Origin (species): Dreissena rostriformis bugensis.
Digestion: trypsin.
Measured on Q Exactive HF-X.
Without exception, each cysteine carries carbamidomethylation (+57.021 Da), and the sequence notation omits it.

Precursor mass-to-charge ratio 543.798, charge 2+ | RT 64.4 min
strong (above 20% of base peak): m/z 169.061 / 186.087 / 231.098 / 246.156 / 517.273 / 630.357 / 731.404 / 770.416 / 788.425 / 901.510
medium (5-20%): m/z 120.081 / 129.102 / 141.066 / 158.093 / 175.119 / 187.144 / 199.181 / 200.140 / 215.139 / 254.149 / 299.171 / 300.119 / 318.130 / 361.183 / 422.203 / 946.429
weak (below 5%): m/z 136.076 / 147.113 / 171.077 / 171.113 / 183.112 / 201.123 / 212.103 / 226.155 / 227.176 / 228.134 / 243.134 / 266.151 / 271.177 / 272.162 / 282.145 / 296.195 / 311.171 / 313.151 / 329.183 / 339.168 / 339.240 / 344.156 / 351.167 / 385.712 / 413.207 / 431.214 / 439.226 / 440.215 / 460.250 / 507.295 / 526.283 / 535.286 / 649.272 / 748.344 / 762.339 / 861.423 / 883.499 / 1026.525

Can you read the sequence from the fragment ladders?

The precursor ion (m/z 543.798, charge 2+) has a neutral mass of 1085.581 Da.

The y-ion series, read from the C-terminus, with a start of 19.018 (water plus a proton):
y1 175.119: +156.101 = R
y2 246.156: +71.037 = A
y3 361.183: +115.027 = D
y4 460.250: +99.067 = V
y5 517.273: +57.023 = G
y6 630.357: +113.084 = L/I
y7 731.404: +101.047 = T
y8 788.425: +57.021 = G
y9 901.510: +113.085 = L/I
What is left from the last y ion to MH+: 185.08 = a gap that fits A + N, or G + Q (order open)

b ions: N-terminus first, starting mass one proton (1.007):
b2 186.087: +185.080 = a gap that fits A + N, or G + Q (order open)
b3 299.171: +113.084 = L/I

Partial sequence: <gap 185.080>LGTLGVDAR. Each L may be isoleucine.

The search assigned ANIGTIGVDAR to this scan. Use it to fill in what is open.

The gap of 185.080 is AN, calculated 185.080.
The peptide's calculated mass is 1085.583 Da.

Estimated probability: 0.99
Matched peaks: {"158.093": "a2", "169.061": "b2-NH3", "171.113": "int(IG)", "175.119": "y1", "186.087": "b2", "187.144": "int(TI-CO)", "200.140": "int(NI-CO)", "215.139": "int(TI)", "228.134": "int(NI)", "246.156": "y2", "254.149": "int(IGT-H2O)", "271.177": "a3", "272.162": "int(IGT)", "282.145": "b3-NH3", "299.171": "b3", "329.183": "int(GTIG)", "339.168": "b4-NH3", "344.156": "y3-NH3", "361.183": "y3", "385.712": "y8-H2O++", "439.226": "b5-H2O", "440.215": "b5-NH3", "460.250": "y4", "517.273": "y5", "535.286": "parent-NH3++", "630.357": "y6", "731.404": "y7", "770.416": "y8-H2O", "788.425": "y8", "883.499": "y9-H2O", "901.510": "y9"}